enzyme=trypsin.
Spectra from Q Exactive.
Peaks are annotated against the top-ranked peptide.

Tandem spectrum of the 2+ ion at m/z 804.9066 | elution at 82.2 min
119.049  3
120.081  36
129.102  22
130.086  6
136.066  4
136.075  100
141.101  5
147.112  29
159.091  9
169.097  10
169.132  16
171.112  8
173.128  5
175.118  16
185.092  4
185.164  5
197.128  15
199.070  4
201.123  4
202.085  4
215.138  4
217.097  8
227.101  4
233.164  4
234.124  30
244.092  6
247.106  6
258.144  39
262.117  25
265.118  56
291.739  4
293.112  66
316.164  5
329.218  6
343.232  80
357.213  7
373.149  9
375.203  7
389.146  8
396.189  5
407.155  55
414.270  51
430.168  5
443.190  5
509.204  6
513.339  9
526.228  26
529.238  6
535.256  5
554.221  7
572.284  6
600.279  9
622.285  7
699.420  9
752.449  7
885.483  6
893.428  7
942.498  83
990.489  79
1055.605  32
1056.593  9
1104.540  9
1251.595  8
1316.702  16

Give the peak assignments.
[(120.08, "F immonium"), (129.10, "y1-H2O"), (130.09, "y1-NH3"), (136.08, "Y immonium"), (141.10, "AP-CO internal"), (147.11, "y1"), (159.09, "W immonium"), (169.10, "AP internal"), (169.13, "PV-CO internal"), (171.11, "IG internal"), (197.13, "PV internal"), (234.12, "NF-CO internal"), (244.09, "EN internal"), (262.12, "NF internal"), (265.12, "a2"), (293.11, "b2"), (343.23, "y3"), (373.15, "GEW internal"), (375.20, "NFI internal"), (389.15, "b3-H2O"), (407.16, "b3"), (414.27, "y4"), (430.17, "GGEW internal"), (513.34, "y5"), (526.23, "a4"), (554.22, "b4"), (699.42, "y6"), (885.48, "y8"), (942.50, "y9"), (1316.70, "y12")]

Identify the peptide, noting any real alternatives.
YENFIGGEWVAPVK - firm, 99%